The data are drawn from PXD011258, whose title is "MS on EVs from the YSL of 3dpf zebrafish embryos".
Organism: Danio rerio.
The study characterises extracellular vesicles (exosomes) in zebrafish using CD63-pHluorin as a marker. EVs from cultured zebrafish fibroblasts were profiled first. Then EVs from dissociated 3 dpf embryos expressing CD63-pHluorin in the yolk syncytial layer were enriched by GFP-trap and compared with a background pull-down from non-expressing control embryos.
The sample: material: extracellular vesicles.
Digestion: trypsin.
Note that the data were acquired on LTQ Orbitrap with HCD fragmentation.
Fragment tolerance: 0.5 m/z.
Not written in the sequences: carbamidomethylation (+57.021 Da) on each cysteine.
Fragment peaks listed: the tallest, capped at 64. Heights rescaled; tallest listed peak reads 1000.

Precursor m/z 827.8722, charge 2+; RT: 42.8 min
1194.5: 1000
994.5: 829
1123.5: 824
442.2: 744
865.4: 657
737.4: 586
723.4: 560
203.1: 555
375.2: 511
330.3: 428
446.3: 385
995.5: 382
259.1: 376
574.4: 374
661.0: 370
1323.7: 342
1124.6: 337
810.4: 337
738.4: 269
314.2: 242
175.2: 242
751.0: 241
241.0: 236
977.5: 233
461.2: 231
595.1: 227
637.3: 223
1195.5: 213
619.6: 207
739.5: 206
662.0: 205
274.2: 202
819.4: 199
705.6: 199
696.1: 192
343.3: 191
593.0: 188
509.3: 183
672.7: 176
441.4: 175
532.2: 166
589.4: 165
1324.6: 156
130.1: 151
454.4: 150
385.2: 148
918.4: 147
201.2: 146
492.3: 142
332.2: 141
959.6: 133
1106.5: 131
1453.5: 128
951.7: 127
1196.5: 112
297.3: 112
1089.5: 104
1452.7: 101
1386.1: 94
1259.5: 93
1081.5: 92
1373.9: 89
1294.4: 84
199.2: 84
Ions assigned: y1 at 175.2 | b2 at 203.1 | y2 at 274.2 | b3-H2O at 314.2 | b3 at 332.2 | y3 at 375.2 | y4 at 446.3 | b4 at 461.2 | b5 at 532.2 | y5 at 574.4 | y6 at 737.4 | y6 iso1 at 738.4 | y7 at 865.4 | b8 at 918.4 | y8-NH3 at 977.5 | y8 at 994.5 | y8 iso1 at 995.5 | b9 at 1081.5 | y9-NH3 at 1106.5 | y9 at 1123.5 | y9 iso1 at 1124.6 | y10 at 1194.5 | y10 iso1 at 1195.5 | y11 at 1323.7 | y11 iso1 at 1324.6 | y12 at 1452.7
Best hit: MAEEAEEQYQATVR (99%)
PTMs: none
Chemical formula: C68H107N19O27S
Bond coverage: 12 of 13
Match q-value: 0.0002
Species: Danio rerio
Observed mass: 1653.730 Da
Order not fixed by the main ion series: M1-A2